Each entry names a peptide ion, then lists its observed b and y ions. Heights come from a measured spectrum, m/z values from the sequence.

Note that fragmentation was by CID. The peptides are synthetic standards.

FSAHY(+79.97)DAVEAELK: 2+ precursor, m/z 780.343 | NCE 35
[235.11, 0.02] b2
[260.20, 0.23] y2
[344.70, 0.04] y6++
[380.22, 0.01] y7++
[389.24, 0.07] y3
[401.13, 0.02] b6++
[436.65, 0.01] b7++
[443.20, 0.14] b4
[460.28, 0.31] y4
[486.19, 0.03] b8++
[550.71, 0.09] b9++
[586.23, 0.09] b10++
[589.32, 0.37] y5
[627.77, 1.00] y10++
[650.75, 0.14] b11++
[663.29, 0.85] y11++
[686.23, 0.23] b5
[688.39, 0.16] y6
[706.81, 0.32] y12++
[759.42, 0.42] y7
[801.26, 0.22] b6
[872.30, 0.21] b7
[874.45, 0.30] y8
[971.37, 0.55] b8
[1100.41, 0.46] b9
[1117.48, 0.52] y9
[1171.45, 0.23] b10
[1254.54, 0.09] y10
[1300.49, 0.60] b11
[1325.58, 0.09] y11
[1412.61, 0.04] y12
[1413.57, 0.26] b12

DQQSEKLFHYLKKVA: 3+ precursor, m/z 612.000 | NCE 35
[189.12, 0.04] y2
[244.09, 0.20] b2
[317.22, 0.10] y3
[361.23, 0.06] y6++
[372.15, 0.06] b3
[429.76, 0.18] y7++
[445.31, 0.10] y4
[459.18, 0.06] b4
[488.74, 0.04] b8++
[503.30, 0.14] y8++
[557.27, 0.43] b9++
[558.40, 0.35] y5
[559.84, 0.29] y9++
[588.23, 0.33] b5
[623.89, 0.22] y10++
[638.80, 0.18] b10++
[688.41, 0.26] y11++
[695.34, 0.06] b11++
[716.32, 0.08] b6
[721.46, 0.31] y6
[731.92, 1.00] y12++
[759.39, 0.24] b12++
[795.95, 0.88] y13++
[823.44, 0.49] b13++
[829.41, 0.12] b7
[858.52, 0.10] y7
[859.98, 0.06] y14++
[872.97, 0.08] b14++
[976.47, 0.16] b8
[1005.59, 0.04] y8
[1113.53, 0.02] b9

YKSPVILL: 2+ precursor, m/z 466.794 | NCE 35
[245.19, 0.37] y2
[292.17, 0.14] b2
[344.71, 0.23] b6++
[358.27, 0.06] y3
[379.20, 0.05] b3
[401.25, 1.00] b7++
[457.34, 0.46] y4
[554.39, 0.03] y5
[575.32, 0.05] b5
[641.42, 0.17] y6
[688.40, 0.62] b6
[769.52, 0.01] y7
[801.49, 0.40] b7

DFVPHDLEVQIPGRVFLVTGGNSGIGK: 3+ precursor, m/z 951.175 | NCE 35
[689.36, 0.06] y8
[779.94, 0.39] y16++
[790.41, 0.08] y9
[802.41, 0.50] b14++
[836.48, 0.11] y17++
[851.95, 0.03] b15++
[889.47, 0.06] y10
[900.51, 0.14] y18++
[1002.56, 0.06] y11
[1014.57, 0.17] y20++
[1031.56, 0.06] b18++
[1071.11, 0.25] y21++
[1128.62, 0.36] y22++
[1149.63, 0.11] y12
[1180.56, 0.03] b10
[1197.15, 0.14] y23++
[1245.68, 1.00] y24++
[1293.65, 0.06] b11
[1324.70, 0.06] b25++

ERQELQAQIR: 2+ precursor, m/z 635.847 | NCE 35
[286.15, 0.04] b2
[288.20, 0.01] y2
[414.21, 0.03] b3
[416.26, 0.03] y3
[428.22, 0.01] b7++
[487.30, 0.10] y4
[492.25, 0.01] b8++
[543.25, 0.08] b4
[571.33, 1.00] y9++
[615.36, 0.13] y5
[656.34, 0.03] b5
[728.44, 0.20] y6
[784.39, 0.06] b6
[855.43, 0.04] b7
[857.48, 0.07] y7
[983.49, 0.08] b8
[985.54, 0.15] y8
[1096.57, 0.06] b9

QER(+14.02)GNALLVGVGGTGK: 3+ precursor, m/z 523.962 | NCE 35
[204.13, 0.01] y2
[243.13, 0.01] b4++
[259.65, 0.02] y6++
[335.67, 0.03] b6++
[337.70, 0.09] y8++
[362.20, 0.11] y4
[392.21, 0.14] b7++
[394.24, 0.12] y9++
[419.22, 0.24] y5
[448.75, 0.57] b8++
[450.78, 0.03] y10++
[485.25, 0.05] b4
[486.30, 0.04] y11++
[498.29, 1.00] b9++
[518.29, 0.67] y6
[543.32, 0.02] y12++
[571.83, 0.03] y13++
[575.31, 0.87] y7
[576.33, 0.34] b11++
[604.84, 0.26] b12++
[633.35, 0.02] b13++
[670.33, 0.03] b6
[674.38, 0.40] y8
[683.88, 0.06] b14++
[712.39, 0.02] b15++
[783.41, 0.10] b7
[787.47, 0.16] y9
[896.49, 0.06] b8
[900.55, 0.01] y10

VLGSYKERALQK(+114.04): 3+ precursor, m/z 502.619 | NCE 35
[213.16, 0.12] b2
[261.16, 0.09] y1
[357.21, 0.01] b4
[389.21, 0.01] y2
[493.79, 0.04] y7++
[559.32, 0.03] b10++
[575.32, 0.02] y8++
[618.84, 0.16] y9++
[623.35, 0.12] b11++
[647.35, 1.00] y10++
[648.37, 0.69] b6
[703.89, 0.19] y11++

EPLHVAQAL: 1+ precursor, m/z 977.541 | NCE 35
[402.23, 0.02] y4
[477.25, 0.08] b4
[501.30, 0.02] y5
[576.31, 0.34] b5
[638.36, 0.46] y6
[647.35, 0.22] b6
[751.45, 0.15] y7
[775.41, 0.50] b7
[846.45, 1.00] b8
[848.50, 0.18] y8

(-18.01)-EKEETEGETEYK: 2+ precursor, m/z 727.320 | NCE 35
[240.13, 0.14] b2
[310.18, 0.61] y2
[369.18, 0.15] b3
[439.22, 0.07] y3
[498.22, 0.22] b4
[540.27, 0.56] y4
[599.27, 0.17] b5
[607.76, 0.01] y10++
[654.27, 0.01] b11++
[669.31, 0.14] y5
[671.80, 0.03] y11++
[785.33, 0.02] b7
[855.37, 0.77] y7
[914.37, 0.15] b8
[956.42, 1.00] y8
[1015.42, 0.05] b9
[1085.46, 0.45] y9
[1144.46, 0.43] b10
[1214.51, 0.43] y10
[1307.53, 0.13] b11

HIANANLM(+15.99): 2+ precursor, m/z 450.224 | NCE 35
[166.05, 0.40] y1
[251.15, 0.02] b2
[279.14, 0.30] y2
[311.16, 0.02] b6++
[322.19, 0.03] b3
[367.70, 0.13] b7++
[393.18, 0.08] y3
[436.23, 0.16] b4
[464.22, 0.05] y4
[507.27, 0.11] b5
[578.26, 0.03] y5
[621.31, 0.38] b6
[649.30, 0.01] y6
[734.39, 1.00] b7